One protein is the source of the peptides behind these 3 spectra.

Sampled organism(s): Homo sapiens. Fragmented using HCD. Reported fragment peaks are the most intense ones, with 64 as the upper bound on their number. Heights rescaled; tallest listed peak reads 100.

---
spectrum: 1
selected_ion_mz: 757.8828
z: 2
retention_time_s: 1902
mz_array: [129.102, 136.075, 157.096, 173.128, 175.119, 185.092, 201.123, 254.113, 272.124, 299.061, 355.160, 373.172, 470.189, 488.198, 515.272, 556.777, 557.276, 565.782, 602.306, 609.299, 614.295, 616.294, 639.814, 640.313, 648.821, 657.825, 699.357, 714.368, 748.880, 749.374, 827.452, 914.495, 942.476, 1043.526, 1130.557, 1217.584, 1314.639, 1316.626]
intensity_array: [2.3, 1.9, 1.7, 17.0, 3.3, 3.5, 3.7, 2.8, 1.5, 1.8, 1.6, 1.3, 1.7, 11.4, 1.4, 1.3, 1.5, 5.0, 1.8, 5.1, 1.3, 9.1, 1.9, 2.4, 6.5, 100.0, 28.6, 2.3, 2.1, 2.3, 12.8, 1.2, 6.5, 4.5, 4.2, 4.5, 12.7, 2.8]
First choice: SLPSSTDKPSGPWR (prob. 0.99)
Labelled peaks:
  175.12 y1 +R
  515.27 y4 +GPW
  602.31 y5 +S
  699.36 y6 +P
  827.45 y7 +K
  942.48 y8 +D
  1043.53 y9 +T
  1130.56 y10 +S
  565.78 y10++
  1217.58 y11 +S
  609.30 y11++
  1314.64 y12 +P
  657.83 y12++
  714.37 y13++ +L
  201.12 b2 +SL
  556.78 y10-H2O++
  648.82 y12-H2O++
  173.13 a2
  748.88 precursor-H2O++
  749.37 precursor-NH3++
  157.10 int(PS-CO)
  185.09 int(PS)
  254.11 int(PSS-H2O)
  272.12 int(PSS)
  373.17 int(PSST)
  488.20 int(PSSTD)
  616.29 int(PSSTDK)
  557.28 y10-H2O++ isotope

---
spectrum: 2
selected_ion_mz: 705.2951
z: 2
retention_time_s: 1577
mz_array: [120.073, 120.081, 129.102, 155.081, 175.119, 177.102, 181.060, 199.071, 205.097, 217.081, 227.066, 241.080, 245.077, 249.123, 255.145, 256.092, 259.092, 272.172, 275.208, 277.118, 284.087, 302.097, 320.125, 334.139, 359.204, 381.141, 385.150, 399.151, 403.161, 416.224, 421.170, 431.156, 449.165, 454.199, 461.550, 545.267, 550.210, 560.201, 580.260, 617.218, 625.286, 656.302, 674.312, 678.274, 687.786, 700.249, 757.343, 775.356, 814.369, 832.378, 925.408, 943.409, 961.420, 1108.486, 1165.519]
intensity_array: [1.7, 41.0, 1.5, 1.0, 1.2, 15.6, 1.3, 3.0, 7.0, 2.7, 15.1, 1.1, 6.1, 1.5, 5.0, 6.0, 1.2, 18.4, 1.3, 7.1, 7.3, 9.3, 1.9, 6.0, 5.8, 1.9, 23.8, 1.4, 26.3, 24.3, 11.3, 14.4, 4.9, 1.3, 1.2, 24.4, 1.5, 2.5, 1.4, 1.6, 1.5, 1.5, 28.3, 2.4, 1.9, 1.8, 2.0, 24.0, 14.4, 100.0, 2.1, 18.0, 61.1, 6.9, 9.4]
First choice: EDGFEGTEEGSPR (prob. 0.99)
Labelled peaks:
  175.12 y1 +R
  272.17 y2 +P
  359.20 y3 +S
  416.22 y4 +G
  545.27 y5 +E
  674.31 y6 +E
  775.36 y7 +T
  832.38 y8 +G
  961.42 y9 +E
  1108.49 y10 +F
  1165.52 y11 +G
  245.08 b2 +ED
  302.10 b3 +G
  449.17 b4 +F
  255.15 y2-NH3
  656.30 y6-H2O
  757.34 y7-H2O
  814.37 y8-H2O
  943.41 y9-H2O
  227.07 b2-H2O
  284.09 b3-H2O
  431.16 b4-H2O
  560.20 b5-H2O
  617.22 b6-H2O
  217.08 a2
  421.17 a4
  177.10 int(GF-CO)
  205.10 int(GF)
  241.08 int(EE-H2O)
  249.12 int(FE-CO)
  259.09 int(EE)
  277.12 int(FE)
  320.13 int(DGF)
  334.14 int(GFE)
  120.08 imm F

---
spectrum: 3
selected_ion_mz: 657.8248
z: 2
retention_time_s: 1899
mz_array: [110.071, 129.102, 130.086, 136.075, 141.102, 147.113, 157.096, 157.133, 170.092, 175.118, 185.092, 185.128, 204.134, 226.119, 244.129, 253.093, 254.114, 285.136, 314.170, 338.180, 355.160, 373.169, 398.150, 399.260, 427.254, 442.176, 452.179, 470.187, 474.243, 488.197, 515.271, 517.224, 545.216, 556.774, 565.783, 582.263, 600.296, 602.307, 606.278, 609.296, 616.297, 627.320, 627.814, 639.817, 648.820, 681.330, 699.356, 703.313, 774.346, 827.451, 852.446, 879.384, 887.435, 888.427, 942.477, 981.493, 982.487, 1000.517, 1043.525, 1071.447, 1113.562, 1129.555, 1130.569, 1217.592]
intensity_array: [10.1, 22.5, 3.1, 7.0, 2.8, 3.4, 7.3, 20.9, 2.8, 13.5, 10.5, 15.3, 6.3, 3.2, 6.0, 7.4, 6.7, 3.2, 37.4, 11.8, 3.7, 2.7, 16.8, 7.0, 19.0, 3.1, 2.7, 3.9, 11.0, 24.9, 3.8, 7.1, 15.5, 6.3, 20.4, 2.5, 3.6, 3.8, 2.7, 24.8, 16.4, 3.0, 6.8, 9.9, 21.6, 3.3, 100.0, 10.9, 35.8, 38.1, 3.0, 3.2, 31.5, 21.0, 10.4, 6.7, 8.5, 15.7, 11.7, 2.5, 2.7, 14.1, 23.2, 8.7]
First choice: PSSTDKPSGPWR (prob. 0.99)
Labelled peaks:
  175.12 y1 +R
  515.27 y4 +GPW
  602.31 y5 +S
  699.36 y6 +P
  827.45 y7 +K
  942.48 y8 +D
  1043.53 y9 +T
  1130.57 y10 +S
  565.78 y10++
  1217.59 y11 +S
  609.30 y11++
  185.09 b2 +PS
  373.17 b4 +ST
  488.20 b5 +D
  616.30 b6 +K
  556.77 y10-H2O++
  600.30 y11-H2O++
  254.11 b3-H2O
  355.16 b4-H2O
  470.19 b5-H2O
  157.10 a2
  244.13 a3
  648.82 precursor-H2O++

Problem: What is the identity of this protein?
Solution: Angiopoietin-related protein 2 (ANGPTL2, Q9UKU9).

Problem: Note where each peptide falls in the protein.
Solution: EDGFEGTEEGSPR (24-36), SLPSSTDKPSGPWR (263-276), PSSTDKPSGPWR (265-276).

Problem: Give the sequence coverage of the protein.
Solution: That is 27 of 493 residues, so 5%.